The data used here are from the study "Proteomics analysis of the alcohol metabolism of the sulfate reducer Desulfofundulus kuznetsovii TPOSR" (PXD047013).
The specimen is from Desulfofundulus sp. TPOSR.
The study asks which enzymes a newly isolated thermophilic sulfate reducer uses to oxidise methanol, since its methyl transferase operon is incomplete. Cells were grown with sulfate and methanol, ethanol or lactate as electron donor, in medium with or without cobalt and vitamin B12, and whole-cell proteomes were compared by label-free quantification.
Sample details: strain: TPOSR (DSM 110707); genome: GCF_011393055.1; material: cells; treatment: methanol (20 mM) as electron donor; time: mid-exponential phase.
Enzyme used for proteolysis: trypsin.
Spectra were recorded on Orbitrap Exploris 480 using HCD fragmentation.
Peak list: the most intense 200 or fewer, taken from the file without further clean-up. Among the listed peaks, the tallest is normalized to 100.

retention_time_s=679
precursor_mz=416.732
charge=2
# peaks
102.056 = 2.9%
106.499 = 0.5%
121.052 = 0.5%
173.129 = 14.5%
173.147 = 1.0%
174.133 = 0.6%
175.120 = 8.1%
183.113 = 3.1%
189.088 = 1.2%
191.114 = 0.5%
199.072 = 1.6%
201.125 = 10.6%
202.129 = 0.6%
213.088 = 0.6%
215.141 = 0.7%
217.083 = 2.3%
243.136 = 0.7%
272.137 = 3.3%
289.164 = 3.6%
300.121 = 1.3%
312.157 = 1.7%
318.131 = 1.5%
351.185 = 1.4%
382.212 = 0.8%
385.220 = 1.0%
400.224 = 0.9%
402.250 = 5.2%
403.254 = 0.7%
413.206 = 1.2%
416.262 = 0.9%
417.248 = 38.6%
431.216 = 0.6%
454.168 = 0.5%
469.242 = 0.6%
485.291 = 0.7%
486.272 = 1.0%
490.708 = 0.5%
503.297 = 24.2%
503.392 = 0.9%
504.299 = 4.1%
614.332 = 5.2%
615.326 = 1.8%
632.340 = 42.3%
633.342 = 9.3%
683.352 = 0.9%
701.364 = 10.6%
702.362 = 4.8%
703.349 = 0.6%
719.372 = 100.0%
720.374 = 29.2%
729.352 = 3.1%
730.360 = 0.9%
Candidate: ISETLNR (very high)
Chemical formula: C34H61N11O13 | Theoretical neutral mass: 831.4450 Da | Matched intensity: 85% | Bonds covered: 6 of 6 | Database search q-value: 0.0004 | Observed mass: 831.449 Da | Residues the ladder does not order: none
Matched peaks:
102.056 immonium E
173.129 a2+
174.133 a2+ 13C
175.120 y1+
183.113 b2-H2O+
189.088 internal-SE-CO
199.072 internal-SE-H2O
201.125 b2+
202.129 b2+ 13C
215.141 internal-TL
217.083 internal-SE
272.137 y2-NH3+
289.164 y2+
300.121 internal-SET-H2O
312.157 b3-H2O+
318.131 internal-SET
351.185 y6-H2O++
385.220 y3-NH3+
402.250 y3+
403.254 y3+ 13C
413.206 b4-H2O+
431.216 b4+
485.291 y4-H2O+
486.272 y4-NH3+
503.297 y4+
504.299 y4+ 13C
614.332 y5-H2O+
632.340 y5+
633.342 y5+ 13C
701.364 y6-H2O+
702.362 y6-H2O+ 13C
719.372 y6+
720.374 y6+ 13C